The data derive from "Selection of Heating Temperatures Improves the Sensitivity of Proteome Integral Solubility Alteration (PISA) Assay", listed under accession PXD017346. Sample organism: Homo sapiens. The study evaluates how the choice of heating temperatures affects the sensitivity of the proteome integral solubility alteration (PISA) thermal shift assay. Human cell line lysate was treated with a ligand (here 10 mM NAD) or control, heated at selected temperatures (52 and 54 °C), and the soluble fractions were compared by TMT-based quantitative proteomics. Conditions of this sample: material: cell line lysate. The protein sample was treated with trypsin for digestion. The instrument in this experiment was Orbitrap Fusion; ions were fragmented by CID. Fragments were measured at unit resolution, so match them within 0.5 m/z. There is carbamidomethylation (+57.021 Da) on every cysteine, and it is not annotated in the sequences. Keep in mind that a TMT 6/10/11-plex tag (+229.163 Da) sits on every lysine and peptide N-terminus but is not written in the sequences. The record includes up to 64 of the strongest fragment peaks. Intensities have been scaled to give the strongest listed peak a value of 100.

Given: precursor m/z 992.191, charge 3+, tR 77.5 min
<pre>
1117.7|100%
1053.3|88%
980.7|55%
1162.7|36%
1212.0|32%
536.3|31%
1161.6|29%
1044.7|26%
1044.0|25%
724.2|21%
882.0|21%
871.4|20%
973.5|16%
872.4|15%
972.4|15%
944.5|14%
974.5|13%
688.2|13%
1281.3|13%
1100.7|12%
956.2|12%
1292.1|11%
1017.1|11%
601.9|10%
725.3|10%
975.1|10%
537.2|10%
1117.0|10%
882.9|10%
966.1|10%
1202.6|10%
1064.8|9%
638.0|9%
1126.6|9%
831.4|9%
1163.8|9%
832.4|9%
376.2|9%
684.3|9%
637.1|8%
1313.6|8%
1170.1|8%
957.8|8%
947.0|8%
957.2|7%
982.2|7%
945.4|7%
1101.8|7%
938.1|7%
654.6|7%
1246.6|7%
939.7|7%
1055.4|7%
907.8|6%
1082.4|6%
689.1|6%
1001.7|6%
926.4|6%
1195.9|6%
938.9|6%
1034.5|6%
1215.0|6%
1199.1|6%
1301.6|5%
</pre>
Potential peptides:
  AVNVAFLGCPGFAEVLQTFSTCK: 99%
Elemental formula: C129[13C]8H214N30[15N]2O37S2
Calculated mass: 2973.5498 Da
Intensity explained: 24%
Cleavages seen: 11 of 22
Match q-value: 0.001
Protein: D-2-hydroxyglutarate dehydrogenase, mitochondrial (D2HGDH, Q8N465)
Residues: 278-300
Species: Homo sapiens
Observed mass: 2973.551 Da
Order not fixed by the main ion series: A1-A5, P10-L16, S20-T21
Peak assignments: 376.2 -> y1 +K, 536.3 -> y2 +C, 724.2 -> y4 +ST, 871.4 -> y5 +F, 972.4 -> y6 +T, 1100.7 -> y7 +Q, 684.3 -> b5, 831.4 -> b6 +F, 944.5 -> b7 +L, 1001.7 -> b8 +G, 1161.6 -> b9 +C, 938.1 -> b16 2+, 1126.6 -> b19 2+ +QTF, 537.2 -> y2 M+1, 725.3 -> y4 M+1, 945.4 -> b7 M+1, 1101.8 -> y7 M+1